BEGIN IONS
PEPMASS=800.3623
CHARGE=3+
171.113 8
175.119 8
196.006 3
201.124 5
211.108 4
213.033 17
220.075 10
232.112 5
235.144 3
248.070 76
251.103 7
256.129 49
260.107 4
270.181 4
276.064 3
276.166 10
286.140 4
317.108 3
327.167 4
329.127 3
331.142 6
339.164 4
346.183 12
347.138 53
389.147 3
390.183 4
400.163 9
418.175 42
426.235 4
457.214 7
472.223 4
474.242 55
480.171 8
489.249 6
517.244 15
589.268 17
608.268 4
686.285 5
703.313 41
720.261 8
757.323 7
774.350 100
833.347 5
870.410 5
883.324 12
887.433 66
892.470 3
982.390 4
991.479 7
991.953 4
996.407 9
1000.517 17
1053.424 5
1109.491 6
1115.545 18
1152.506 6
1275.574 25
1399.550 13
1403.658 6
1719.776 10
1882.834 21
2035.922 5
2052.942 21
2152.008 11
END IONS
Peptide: SC(+57.02)VAVYSNDKC(+57.02)DIIANDQGNR, almost certain
Mods: carbamidomethylation on C2 and carbamidomethylation on C11
Chemical formula: C96H155N31O37S2
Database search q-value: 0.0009
Protein: Hsp70-like protein (BJF96_g302, A0A2J8E5I6)
Position in protein: 17-37
Taxon: Verticillium dahliae
Measured neutral mass: 2398.065 Da
Explained peaks:
  171.113 int(VA)
  175.119 y1
  220.075 a2
  232.112 int(C(+57.02)V-CO)
  248.070 b2
  251.103 int(YS)
  260.107 int(C(+57.02)V)
  270.181 int(VAV)
  276.064 int(C(+57.02)D)
  317.108 int(SND)
  329.127 b3-H2O
  331.142 int(C(+57.02)VA)
  346.183 y3
  347.138 b3
  389.147 int(C(+57.02)DI)
  390.183 a4
  400.163 b4-H2O
  418.175 b4
  457.214 y4-NH3
  474.242 y4
  480.171 int(YSND)
  489.249 a5
  517.244 b5
  589.268 y5
  686.285 y6-NH3
  703.313 y6
  757.323 y7-NH3
  774.350 y7
  870.410 y8-NH3
  887.433 y8
  996.407 b9
  1000.517 y9
  1115.545 y10
  1275.574 y11
  1399.550 b12
  1403.658 y12
  1719.776 y15
  1882.834 y16
  2052.942 y18
  2152.008 y19

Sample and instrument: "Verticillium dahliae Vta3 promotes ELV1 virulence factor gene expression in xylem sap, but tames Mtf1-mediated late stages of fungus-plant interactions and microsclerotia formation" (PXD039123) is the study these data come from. In terms of species, the sample is from Verticillium dahliae JR2. Experimental condition: strain: JR2; material: mycelium; medium: potato dextrose medium; time: 5 days growth; extract: GFP-Trap pull-down eluate. The enzyme used for digestion was trypsin. Spectrometer: Q Exactive HF. Fragment peaks have been charge-reduced to 1+ wherever their charge could be determined.